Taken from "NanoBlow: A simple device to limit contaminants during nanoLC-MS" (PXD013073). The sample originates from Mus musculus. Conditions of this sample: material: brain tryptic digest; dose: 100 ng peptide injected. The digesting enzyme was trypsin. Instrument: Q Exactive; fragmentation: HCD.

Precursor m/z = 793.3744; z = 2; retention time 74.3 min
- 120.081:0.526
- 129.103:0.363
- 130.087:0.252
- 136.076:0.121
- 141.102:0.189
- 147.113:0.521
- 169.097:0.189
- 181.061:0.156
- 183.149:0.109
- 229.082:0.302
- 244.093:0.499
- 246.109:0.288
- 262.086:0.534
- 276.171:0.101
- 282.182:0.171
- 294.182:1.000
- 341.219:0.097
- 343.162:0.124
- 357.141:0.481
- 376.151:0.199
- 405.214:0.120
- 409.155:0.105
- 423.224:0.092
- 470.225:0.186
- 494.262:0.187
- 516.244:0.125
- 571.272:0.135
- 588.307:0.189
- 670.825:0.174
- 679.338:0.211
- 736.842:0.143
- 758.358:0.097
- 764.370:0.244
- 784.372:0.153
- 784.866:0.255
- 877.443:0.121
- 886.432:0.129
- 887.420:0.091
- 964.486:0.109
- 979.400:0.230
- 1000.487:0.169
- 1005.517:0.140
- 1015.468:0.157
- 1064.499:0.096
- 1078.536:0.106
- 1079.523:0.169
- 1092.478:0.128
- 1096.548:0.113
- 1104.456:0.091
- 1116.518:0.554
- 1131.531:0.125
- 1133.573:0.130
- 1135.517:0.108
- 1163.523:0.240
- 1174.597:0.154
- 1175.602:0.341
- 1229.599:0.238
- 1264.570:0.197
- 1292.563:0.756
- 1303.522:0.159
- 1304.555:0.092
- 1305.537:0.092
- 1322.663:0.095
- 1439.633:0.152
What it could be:
* QDVDLCLVSSCEFK - 0.99
Calculated monoisotopic mass: 1584.7164 Da; Matched intensity: 41%; Bond coverage: 7 of 13; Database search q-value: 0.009; Residues whose order the peaks leave open: Q1-D2, D4-L5, C6-V8, S9-C11
Fragment assignments:
y2: 294.182
b12: 1292.563
imm(F): 120.081
y1: 147.113
b2: 244.093
y1-H2O: 129.103
prec-NH3++: 784.866
y1-NH3: 130.087
b11: 1163.523
y9: 1015.468
prec-H2O++: 784.372
b13: 1439.633
b5: 571.272
b8: 886.432
b3: 343.162
y3-H2O: 405.214
a11: 1135.517
y2-H2O: 276.171
y3: 423.224